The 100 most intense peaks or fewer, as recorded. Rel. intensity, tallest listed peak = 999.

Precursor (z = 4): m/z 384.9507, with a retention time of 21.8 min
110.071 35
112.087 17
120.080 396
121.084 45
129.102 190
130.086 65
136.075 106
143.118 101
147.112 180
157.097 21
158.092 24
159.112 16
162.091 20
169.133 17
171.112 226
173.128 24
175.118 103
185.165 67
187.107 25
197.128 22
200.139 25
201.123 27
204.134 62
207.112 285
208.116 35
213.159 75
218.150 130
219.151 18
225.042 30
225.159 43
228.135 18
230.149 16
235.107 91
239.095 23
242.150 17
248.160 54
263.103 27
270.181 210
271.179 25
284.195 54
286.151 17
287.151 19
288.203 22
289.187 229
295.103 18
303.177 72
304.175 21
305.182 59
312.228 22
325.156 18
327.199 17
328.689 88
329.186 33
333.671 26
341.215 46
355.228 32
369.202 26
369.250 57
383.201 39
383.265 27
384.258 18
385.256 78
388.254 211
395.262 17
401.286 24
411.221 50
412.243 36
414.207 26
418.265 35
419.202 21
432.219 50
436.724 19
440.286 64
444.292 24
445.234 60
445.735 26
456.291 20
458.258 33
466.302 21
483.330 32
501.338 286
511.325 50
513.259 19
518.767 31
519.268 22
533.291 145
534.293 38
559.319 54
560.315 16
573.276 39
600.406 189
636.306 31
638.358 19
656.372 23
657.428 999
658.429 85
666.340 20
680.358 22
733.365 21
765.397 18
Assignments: y1 (147.112) | y2 (248.160) | y3 (411.221) | b2 (230.149) | b6 (666.340) | b6²⁺ (333.671) | b7 (765.397) | b7²⁺ (383.201) | y1-H2O (129.102) | y1-NH3 (130.086) | b6-NH3²⁺ (325.156) | b11-H2O²⁺ (636.306) | imm H (110.071) | imm F (120.080) | imm Y (136.075) | imm F iso1 (121.084)
Leading candidate: KTHNQGVFDVYTK
Match confidence: 98%
Formula: C69H105N19O21
Monoisotopic mass: 1535.7732 Da
Error: +0.3 ppm
Explained intensity: 19%
Backbone bonds with an ion: 6 of 12
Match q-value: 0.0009
Order not shown by the fragments: K1-T2, H3-G6, F8-V10

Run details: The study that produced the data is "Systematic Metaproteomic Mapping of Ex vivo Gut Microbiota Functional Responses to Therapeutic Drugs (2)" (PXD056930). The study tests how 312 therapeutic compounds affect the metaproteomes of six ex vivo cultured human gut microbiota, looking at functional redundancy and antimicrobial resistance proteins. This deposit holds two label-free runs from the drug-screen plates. The sample: organism: human gut metagenome; material: feces (ex vivo cultured gut microbiota). The proteins had been digested by trypsin. Instrument = Orbitrap Exploris 480; fragmentation = HCD.